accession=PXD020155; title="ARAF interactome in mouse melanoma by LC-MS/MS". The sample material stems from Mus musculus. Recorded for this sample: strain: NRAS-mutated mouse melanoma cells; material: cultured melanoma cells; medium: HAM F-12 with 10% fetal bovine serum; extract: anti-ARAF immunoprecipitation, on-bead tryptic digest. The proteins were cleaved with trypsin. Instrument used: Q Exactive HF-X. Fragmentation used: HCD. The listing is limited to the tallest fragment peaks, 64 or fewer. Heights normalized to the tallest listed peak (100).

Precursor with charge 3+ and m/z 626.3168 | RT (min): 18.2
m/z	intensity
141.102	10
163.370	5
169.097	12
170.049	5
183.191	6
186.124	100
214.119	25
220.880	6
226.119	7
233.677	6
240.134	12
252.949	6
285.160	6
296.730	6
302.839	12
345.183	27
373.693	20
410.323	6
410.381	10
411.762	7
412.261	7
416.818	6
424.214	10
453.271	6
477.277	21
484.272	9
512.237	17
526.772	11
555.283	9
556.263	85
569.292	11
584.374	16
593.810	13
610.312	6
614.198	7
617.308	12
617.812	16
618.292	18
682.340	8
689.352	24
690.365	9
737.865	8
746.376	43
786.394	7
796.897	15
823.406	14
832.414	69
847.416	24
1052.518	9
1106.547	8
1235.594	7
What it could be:
- NVATQKETSATGPDSRSK - very strong, 99%
Mods: none | Chemical formula: C75H129N25O31 | Theoretical neutral mass: 1875.9286 Da | Share of listed intensity explained: 55% | Backbone bonds with an ion: 9 of 17 | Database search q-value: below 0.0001 | Neutral mass: 1875.929 Da | Residues whose order the peaks leave open: N1-V2, T4-Q5, T8-A10, P13-D14, S15-K18
Identified fragments:
186.124 a2
832.414 y16^2
746.376 y7
345.183 y6^2
214.119 b2
847.416 y8
689.352 y6
477.277 y4
373.693 y7^2
618.292 y12^2
796.897 y15^2
823.406 y16-H2O^2
424.214 y8^2
1106.547 y11
682.340 y13^2
737.865 y14-NH3^2
1235.594 y12
285.160 b3